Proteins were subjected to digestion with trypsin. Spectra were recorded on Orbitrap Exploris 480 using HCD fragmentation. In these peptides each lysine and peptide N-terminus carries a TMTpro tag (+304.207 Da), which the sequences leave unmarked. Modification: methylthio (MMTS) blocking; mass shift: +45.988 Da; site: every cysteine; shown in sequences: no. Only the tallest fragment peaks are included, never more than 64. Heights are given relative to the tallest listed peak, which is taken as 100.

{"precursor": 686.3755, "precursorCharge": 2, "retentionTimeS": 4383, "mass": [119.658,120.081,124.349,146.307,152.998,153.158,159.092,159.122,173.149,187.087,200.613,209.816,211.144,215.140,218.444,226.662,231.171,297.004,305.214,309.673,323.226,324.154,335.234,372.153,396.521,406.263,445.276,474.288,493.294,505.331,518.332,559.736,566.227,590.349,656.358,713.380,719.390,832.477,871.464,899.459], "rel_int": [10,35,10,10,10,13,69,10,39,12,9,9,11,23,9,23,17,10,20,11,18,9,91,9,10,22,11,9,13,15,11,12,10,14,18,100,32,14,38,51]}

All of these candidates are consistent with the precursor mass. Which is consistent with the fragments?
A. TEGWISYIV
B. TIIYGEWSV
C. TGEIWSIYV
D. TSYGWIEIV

Answer: D
Matched ions (b and y): 2 for A, 1 for B, 1 for C and 6 for D.

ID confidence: 99%
Ion assignments:
231.17 y2
406.26 b1
493.29 b2
656.36 b3
713.38 b4
899.46 b5
871.46 a5
159.09 immonium W
305.21 whole tag